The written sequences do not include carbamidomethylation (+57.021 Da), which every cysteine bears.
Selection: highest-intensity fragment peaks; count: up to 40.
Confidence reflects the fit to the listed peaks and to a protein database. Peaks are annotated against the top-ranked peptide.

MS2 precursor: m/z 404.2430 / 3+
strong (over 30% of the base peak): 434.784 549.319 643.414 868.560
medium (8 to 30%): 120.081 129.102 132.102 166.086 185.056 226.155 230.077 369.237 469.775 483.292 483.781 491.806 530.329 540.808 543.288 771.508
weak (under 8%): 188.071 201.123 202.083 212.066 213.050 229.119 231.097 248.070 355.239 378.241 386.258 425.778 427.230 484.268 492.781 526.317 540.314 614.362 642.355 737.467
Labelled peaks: {"y1": 132.102, "y4": 530.329, "y5": 643.414, "y6": 771.508, "y6++": 386.258, "y7": 868.560, "y7++": 434.784, "y8++": 491.806, "y9++": 549.319, "b2": 229.119, "b9++": 540.314, "y7-H2O++": 425.778, "y8-NH3++": 483.292, "y9-NH3++": 540.808, "a2": 201.123, "int DN-CO": 202.083, "int PK": 226.155, "int DN": 230.077, "int PKLREL": 737.467}
Putative peptide: IDNPKLRELL
Match confidence: 0.99
Modifications: none; Monoisotopic mass: 1209.7081 Da; Mass error: -0.8 ppm; Explained intensity: 71%; Bond coverage: 7 of 9; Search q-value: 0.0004; Source protein: ATP-dependent RNA helicase DDX1 (DDX1, Q92499); Species: Homo sapiens; Observed mass: 1209.707 Da

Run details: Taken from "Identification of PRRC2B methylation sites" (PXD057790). Derived from Homo sapiens. Experimental condition: strain: HEK 293T; extract: chymotrypsin digest. For digestion, chymotrypsin was used. Fragmentation: HCD; instrument: Q Exactive.